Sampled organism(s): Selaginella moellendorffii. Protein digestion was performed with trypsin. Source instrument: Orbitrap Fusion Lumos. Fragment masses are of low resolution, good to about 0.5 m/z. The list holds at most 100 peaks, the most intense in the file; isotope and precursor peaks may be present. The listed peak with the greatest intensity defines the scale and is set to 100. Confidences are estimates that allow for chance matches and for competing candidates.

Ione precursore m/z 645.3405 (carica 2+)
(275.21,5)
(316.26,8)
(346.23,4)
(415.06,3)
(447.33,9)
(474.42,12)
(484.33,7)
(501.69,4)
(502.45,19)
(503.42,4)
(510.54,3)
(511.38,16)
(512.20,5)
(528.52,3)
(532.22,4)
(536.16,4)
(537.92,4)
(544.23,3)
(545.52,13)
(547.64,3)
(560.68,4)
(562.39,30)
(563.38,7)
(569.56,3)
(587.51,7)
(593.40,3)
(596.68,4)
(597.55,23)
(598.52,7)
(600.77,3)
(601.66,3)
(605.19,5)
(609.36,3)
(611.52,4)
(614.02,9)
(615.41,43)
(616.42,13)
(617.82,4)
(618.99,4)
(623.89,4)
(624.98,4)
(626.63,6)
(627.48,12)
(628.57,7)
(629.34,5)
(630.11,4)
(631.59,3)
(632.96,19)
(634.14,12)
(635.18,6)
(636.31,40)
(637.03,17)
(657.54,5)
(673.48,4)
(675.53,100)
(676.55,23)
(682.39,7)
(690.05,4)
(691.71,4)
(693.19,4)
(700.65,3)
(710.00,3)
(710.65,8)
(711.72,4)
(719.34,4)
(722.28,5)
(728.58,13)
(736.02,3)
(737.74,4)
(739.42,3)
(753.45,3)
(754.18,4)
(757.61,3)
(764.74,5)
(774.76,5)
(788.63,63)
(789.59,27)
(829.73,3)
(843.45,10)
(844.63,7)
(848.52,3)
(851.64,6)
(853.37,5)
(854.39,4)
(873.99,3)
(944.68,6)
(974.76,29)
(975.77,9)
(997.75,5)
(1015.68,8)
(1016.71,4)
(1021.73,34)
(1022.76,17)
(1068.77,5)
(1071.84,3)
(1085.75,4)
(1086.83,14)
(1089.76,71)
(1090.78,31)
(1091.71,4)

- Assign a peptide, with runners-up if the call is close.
  * SIDWIIDTAAGK (99%)

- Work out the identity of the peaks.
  {"275.21": "y3", "346.23": "y4", "447.33": "y5", "562.39": "y6", "675.53": "y7", "788.63": "y8", "974.76": "y9", "1089.76": "y10", "316.26": "b3", "502.45": "b4", "615.41": "b5", "728.58": "b6", "843.45": "b7", "944.68": "b8", "1015.68": "b9", "1086.83": "b10", "657.54": "y7-H2O", "484.33": "b4-H2O", "597.55": "b5-H2O", "997.75": "b9-H2O", "1068.77": "b10-H2O", "474.42": "a4", "587.51": "a5", "545.52": "y10²⁺ or y6-NH3", "636.31": "prec-H2O²⁺", "503.42": "b4+i", "563.38": "y6+i", "598.52": "b5-H2O+i", "616.42": "b5+i", "676.55": "y7+i", "789.59": "y8+i", "844.63": "b7+i", "975.77": "y9+i", "1016.71": "b9+i", "1090.78": "y10+i"}

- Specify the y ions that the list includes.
  y3, y4, y5, y6, y7, y8, y9 and y10.

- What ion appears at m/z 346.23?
  The ion y4 gives the peak at m/z 346.23; it corresponds to the last 4 residues (AAGK), charge 1+.

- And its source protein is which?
  Enoyl reductase (ER) domain-containing protein (SELMODRAFT_268735, D8SJJ0), residues 242 to 253; the same sequence is also encoded elsewhere (other genes: 3).

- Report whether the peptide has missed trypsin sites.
  Missed sites: 0.